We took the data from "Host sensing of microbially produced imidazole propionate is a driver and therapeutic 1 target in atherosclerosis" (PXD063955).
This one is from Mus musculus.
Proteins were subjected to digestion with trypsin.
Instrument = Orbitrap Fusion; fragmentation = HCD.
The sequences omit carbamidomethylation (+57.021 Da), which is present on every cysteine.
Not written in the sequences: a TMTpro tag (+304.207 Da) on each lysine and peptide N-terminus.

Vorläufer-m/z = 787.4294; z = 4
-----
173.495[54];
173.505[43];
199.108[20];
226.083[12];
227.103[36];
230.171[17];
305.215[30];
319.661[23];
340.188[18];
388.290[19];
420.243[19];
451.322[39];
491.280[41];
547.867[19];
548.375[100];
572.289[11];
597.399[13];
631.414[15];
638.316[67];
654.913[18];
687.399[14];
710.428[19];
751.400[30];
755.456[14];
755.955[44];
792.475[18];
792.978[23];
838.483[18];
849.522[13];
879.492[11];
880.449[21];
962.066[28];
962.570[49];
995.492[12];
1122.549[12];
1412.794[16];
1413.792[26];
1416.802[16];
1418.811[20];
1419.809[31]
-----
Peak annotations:
  451.322 y1
  548.375 y2
  547.867 y4++
  597.399 y5++
  654.913 y6++
  792.475 y8++
  962.066 y11++
  420.243 b1
  491.280 b2
  638.316 b3
  751.400 b4
  880.449 b5
  1122.549 b7
  710.428 y7-NH3++
  687.399 b4-CH4SO
  199.108 internal TP
  227.103 internal PE
  340.188 internal PEL
  305.215 cleaved tag
  792.978 y8++ isotope
  962.570 y11++ isotope
Best hit: DAM(ox)LENQTPELFQDVNKPK via the M+1 peak
Assignment confidence: likely
Runners-up: DAM(ox)LENQTPELFQ(deam)DVNKPK (unlikely)
Protein match: Fatty acid synthase (Fasn, P19096); Taxon: Mus musculus; Neutral mass: 3145.688 Da (M+1 peak)